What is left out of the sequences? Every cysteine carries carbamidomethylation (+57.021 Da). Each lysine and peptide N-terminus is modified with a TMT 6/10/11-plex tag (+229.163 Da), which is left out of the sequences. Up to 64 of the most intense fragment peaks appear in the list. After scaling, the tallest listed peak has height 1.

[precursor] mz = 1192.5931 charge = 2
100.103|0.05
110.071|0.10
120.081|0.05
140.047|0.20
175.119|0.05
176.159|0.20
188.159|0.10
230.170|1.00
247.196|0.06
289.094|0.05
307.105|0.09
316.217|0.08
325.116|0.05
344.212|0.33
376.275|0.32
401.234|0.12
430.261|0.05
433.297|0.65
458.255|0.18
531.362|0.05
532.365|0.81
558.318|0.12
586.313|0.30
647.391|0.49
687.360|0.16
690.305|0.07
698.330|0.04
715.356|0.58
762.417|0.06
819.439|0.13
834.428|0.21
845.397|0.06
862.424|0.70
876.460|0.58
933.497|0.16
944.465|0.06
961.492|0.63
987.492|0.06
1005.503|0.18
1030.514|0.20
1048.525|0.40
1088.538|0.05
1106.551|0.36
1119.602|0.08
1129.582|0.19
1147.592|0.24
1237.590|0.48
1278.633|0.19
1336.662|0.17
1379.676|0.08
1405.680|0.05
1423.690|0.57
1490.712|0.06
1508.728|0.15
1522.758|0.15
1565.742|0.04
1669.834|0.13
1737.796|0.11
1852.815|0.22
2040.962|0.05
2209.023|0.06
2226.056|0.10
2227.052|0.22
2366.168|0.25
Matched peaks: 120.081 -> imm F; 230.170 -> intact tag; 316.217 -> a1; 344.212 -> b1; 376.275 -> y1; 401.234 -> b2; 430.261 -> a3; 433.297 -> y2; 458.255 -> b3; 532.365 -> y3; 558.318 -> a4; 586.313 -> b4; 647.391 -> y4; 687.360 -> a5; 698.330 -> b5-NH3; 715.356 -> b5; 762.417 -> y5; 819.439 -> y6; 834.428 -> a6; 845.397 -> b6-NH3; 862.424 -> b6; 876.460 -> y7; 933.497 -> a7; 944.465 -> b7-NH3; 961.492 -> b7; 987.492 -> y8-H2O; 1005.503 -> y8; 1030.514 -> b8-H2O; 1048.525 -> b8; 1088.538 -> y9-H2O; 1106.551 -> y9; 1119.602 -> a9; 1129.582 -> b9-H2O; 1147.592 -> b9; 1237.590 -> y10; 1278.633 -> b10; 1336.662 -> y11; 1379.676 -> b11; 1405.680 -> y12-H2O; 1423.690 -> y12; 1490.712 -> b12-H2O; 1508.728 -> b12; 1522.758 -> y13; 1565.742 -> b13; 1669.834 -> y14; 1737.796 -> b15; 1852.815 -> b16; 2040.962 -> y18
Candidate sequences:
1. NGGQEFVSVMTEGGDDVGK, probability 0.99
Molecular formula: C95[13C]8H164N24[15N]2O36S
Matched intensity: 88%
Cleavages seen: 18 of 18
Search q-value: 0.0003
Measured neutral mass: 2383.172 Da
Order not fixed by the main ion series: none

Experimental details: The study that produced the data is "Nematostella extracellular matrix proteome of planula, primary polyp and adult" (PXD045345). The sample analysed here came from Nematostella vectensis. Experimental condition: material: decellularized mesoglea (extracellular matrix). The protease used was trypsin. The experiment used Q Exactive as its mass spectrometer.